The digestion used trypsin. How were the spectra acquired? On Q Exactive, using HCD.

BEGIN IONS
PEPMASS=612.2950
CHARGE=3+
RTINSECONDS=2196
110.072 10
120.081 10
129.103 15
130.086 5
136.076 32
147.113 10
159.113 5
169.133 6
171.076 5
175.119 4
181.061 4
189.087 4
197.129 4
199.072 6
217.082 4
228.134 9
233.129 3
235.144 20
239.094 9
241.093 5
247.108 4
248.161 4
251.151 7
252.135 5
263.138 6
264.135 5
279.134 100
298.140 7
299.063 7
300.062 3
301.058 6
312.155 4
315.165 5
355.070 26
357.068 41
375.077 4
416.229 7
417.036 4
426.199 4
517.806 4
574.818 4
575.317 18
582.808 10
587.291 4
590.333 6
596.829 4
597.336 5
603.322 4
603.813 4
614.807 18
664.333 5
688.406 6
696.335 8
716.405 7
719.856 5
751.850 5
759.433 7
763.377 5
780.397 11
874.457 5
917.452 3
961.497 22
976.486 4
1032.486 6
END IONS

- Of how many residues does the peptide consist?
  It contains 15 residues.

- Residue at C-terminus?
  Lysine (K)

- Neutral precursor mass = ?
  That works out to 1833.863 Da: (m/z − 1.00728) × 3.

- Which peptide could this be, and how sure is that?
  ESVQYPVDHPEM[+15.9949]FLK
Certainty: high
Not ruled out: n/a

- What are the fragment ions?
  147.113 y1, 780.397 y6, 917.452 y7, 1032.486 y8, 614.807 y10++, 696.335 y11++, 217.082 b2, 129.103 y1-H2O, 130.086 y1-NH3, 763.377 y6-NH3, 582.808 y10-CH4SO++, 751.850 y12-NH3++, 199.072 b2-H2O, 298.140 b3-H2O, 426.199 b4-H2O, 189.087 a2, 312.155 int(PVD), 315.165 int(SVQ), 110.072 H immonium, 120.081 F immonium, 136.076 Y immonium

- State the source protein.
  Cell division control protein 48 (BJF96_g9658, A0A2J8CQ02), residues 507 to 521.

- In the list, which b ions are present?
  b2.